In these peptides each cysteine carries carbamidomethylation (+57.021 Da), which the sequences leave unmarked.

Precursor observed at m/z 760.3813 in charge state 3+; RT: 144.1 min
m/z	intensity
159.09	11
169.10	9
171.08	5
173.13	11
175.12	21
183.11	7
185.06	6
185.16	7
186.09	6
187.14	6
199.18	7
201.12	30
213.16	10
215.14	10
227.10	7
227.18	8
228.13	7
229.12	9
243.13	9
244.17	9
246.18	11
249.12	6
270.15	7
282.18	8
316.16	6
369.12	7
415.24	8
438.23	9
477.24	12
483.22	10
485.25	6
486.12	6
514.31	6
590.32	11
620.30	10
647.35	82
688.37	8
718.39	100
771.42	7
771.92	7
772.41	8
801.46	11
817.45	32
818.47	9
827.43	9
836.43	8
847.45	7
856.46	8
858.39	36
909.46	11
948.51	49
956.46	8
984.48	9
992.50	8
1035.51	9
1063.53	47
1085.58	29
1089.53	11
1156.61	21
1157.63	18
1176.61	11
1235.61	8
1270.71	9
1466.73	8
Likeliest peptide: VTVSSPGAQEFLDMVAGIQSSR [almost certain, 99%]
PTMs: none
Chemical formula: C97H159N27O34S
Calculated mass: 2278.1263 Da
Precursor mass error: -1.9 ppm
Protein's organism: Mytilus edulis
Order taken from the database: V1-T2, V3-Q9, Q19-S21
Ions assigned: a2 (173.13), y1 (175.12), b2-H2O (183.11), b2 (201.12), int VAG (228.13), int LD (229.12), b3-H2O (282.18), y4 (477.24), int PGAQE (483.22), y5 (590.32), y6 (647.35), y7 (718.39), y8 (817.45), b9 (827.43), y9 (948.51), b10 (956.46), y10 (1063.53), y11 (1176.61)

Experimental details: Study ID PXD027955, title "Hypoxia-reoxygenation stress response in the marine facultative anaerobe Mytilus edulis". The sample was taken from Mytilus edulis. Sample conditions: material: digestive gland mitochondria; extract: phosphoprotein enrichment; treatment: hypoxia-reoxygenation (10 min anoxia, 15 min reoxygenation). Protease used: trypsin. Instrument | Q Exactive.